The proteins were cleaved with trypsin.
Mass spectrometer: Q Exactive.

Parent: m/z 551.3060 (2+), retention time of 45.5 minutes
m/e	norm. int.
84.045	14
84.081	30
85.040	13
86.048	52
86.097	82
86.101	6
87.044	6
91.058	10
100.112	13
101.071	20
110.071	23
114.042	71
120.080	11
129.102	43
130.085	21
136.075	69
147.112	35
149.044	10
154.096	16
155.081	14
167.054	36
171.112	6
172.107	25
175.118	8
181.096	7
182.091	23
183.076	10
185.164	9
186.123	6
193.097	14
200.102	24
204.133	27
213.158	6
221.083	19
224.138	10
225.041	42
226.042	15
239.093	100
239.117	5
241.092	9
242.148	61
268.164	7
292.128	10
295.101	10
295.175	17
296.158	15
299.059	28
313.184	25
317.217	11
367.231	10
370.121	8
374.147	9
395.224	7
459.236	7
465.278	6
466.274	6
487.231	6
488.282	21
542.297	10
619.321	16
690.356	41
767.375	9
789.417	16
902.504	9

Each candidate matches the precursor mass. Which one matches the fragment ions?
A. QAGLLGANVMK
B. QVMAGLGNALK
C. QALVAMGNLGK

C. Counting the matched b and y ions gives 4 for A, 2 for B and 10 for C.

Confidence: very high
Ion assignments: {"imm. L/I": 86.097, "y1-18": 129.102, "y7": 690.356, "y1": 147.112, "imm. K-17": 84.081, "y2": 204.133, "b3": 313.184, "a2": 172.107, "b2": 200.102, "b2-18": 182.091, "y5": 488.282, "y1-17": 130.085, "a1": 101.071, "b3-18": 295.175, "y6": 619.321, "y8": 789.417, "b3-17": 296.158, "imm. Q-17": 84.045, "y3": 317.217, "b2-17": 183.076, "p-18^2": 542.297, "y9": 902.504, "b8-18": 767.375, "int AMGN": 374.147, "b4-17": 395.224, "b5-18": 465.278, "y2-18": 186.123}